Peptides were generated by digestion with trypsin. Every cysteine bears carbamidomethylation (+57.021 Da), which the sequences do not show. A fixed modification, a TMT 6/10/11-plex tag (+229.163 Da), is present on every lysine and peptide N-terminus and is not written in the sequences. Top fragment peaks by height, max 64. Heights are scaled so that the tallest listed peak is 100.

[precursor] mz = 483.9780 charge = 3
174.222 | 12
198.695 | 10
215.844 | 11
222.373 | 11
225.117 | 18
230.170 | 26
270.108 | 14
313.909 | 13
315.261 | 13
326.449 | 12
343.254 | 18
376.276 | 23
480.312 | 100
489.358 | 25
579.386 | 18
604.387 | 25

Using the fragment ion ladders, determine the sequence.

A neutral mass of 1448.912 Da follows from the precursor at m/z 483.9780 with charge 3+.

y ions, from the C-terminus, starting at water plus a proton (19.018):
y1 376.276: +357.258 = K(+229.16)
y2 489.358: +113.082 = L/I
y3 604.387: +115.029 = D
Step from the last y ion to MH+: 845.53 = a gap of unknown composition

b fragments, read from the N-terminus, starting with one proton (1.007):
b1 343.254: +342.247 = L/I with the terminal +229.16
b2 480.312: +137.058 = H
b3 579.386: +99.074 = V

Joining the ladders at b 579.386 and y 604.387: 267.15 = a gap of unknown composition

Together the steps give LHV[267.15 Da]DLK, with each open stretch written as its mass. Any L could be I.

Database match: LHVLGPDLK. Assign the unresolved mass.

267.15 Da is LGP, whose residues add up to 267.158.
Total: 1448.912 Da calculated, 1448.912 Da from the precursor.

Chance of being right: 99%
Fragment annotation:
480.312	b(2)
230.170	whole tag
604.387	y(3)
489.358	y(2)
376.276	y(1)
579.386	b(3)
343.254	b(1)
270.108	int GPD
315.261	a(1)